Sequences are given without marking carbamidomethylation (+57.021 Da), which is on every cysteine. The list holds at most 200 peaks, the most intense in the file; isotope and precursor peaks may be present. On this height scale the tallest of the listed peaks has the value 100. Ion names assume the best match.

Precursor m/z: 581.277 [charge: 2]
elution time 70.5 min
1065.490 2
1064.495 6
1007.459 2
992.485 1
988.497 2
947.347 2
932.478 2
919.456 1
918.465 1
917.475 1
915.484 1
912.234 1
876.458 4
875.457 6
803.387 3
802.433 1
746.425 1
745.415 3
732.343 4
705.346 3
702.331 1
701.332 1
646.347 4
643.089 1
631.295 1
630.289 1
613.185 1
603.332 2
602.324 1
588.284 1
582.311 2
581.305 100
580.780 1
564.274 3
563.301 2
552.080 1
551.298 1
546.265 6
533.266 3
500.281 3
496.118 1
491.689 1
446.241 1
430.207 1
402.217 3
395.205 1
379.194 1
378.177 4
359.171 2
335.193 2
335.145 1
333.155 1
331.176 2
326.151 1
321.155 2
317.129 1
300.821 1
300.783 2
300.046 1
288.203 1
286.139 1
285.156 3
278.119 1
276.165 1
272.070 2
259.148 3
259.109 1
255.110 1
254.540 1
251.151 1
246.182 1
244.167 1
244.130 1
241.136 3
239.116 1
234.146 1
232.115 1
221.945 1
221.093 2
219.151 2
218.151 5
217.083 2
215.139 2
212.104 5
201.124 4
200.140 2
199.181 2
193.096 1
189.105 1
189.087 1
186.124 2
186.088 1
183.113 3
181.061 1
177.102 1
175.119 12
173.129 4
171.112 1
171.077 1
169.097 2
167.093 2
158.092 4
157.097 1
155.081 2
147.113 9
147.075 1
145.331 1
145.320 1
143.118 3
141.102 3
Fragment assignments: {"175.119": "y1 +R", "546.265": "y5", "732.343": "y6 +W", "803.387": "y7 +A", "1007.459": "y9 +GF", "1064.495": "y10 +G", "155.081": "b2 +PG", "212.104": "b3 +G", "359.171": "b4 +F", "430.207": "b5 +A", "158.092": "y1-NH3", "331.176": "a4", "402.217": "a5", "333.155": "GGFA internal", "1065.490": "y10 M+1"}
Proposed peptide: PGGFAWGEGQR
Confidence: 99%
Close rivals: none in contention
PTMs: none
Intensity explained: 17%
Source protein: Derlin (rCG_34415, A6HGB8)
Observed mass: 1160.539 Da
Order not fixed by the main ion series: G7-Q10

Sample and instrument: Biological source: Rattus norvegicus. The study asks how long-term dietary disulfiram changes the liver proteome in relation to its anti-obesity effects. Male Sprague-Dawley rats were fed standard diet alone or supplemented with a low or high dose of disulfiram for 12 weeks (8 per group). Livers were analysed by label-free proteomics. Experimental condition: strain: Sprague-Dawley; material: liver; treatment: disulfiram; dose: 100 mg/kg body weight; medium: standard diet; time: 12 weeks. The protease used was trypsin. The mass spectrometer used was Q Exactive, with HCD as the fragmentation method.